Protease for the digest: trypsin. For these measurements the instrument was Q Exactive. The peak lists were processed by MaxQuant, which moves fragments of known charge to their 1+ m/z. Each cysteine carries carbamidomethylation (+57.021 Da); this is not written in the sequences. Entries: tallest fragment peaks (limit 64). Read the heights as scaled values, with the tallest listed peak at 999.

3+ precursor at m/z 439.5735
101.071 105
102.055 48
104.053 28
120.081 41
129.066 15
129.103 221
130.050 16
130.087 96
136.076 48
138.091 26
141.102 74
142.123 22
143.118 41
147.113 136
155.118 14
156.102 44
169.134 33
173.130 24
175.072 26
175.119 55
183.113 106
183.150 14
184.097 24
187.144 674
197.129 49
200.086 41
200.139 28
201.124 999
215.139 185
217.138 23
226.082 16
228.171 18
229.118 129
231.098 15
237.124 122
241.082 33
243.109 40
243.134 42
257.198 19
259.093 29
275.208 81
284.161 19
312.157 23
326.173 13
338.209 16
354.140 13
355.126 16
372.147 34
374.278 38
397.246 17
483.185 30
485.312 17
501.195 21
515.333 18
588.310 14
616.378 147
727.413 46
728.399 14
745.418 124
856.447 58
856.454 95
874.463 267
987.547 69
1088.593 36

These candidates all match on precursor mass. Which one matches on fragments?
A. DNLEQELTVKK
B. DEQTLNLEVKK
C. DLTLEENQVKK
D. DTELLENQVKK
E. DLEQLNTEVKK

Answer: C (DLTLEENQVKK).

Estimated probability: 99%
Fragment annotation:
101.071 imm(Q)
102.055 imm(E)
129.103 y1-H2O
130.087 y1-NH3
147.113 y1
187.144 internal LT-CO
197.129 internal LT-H2O
201.124 a2
215.139 internal LT
228.171 internal VK
229.118 b2
231.098 internal EE-CO
241.082 internal EE-H2O
243.109 internal NQ
243.134 internal LE
257.198 y2-H2O
259.093 internal EE
275.208 y2
312.157 b3-H2O
374.278 y3
485.312 y4-NH3
501.195 internal EENQ
616.378 y5
727.413 y6-H2O
728.399 y6-NH3
745.418 y6
856.454 y7-H2O
874.463 y7
987.547 y8
1088.593 y9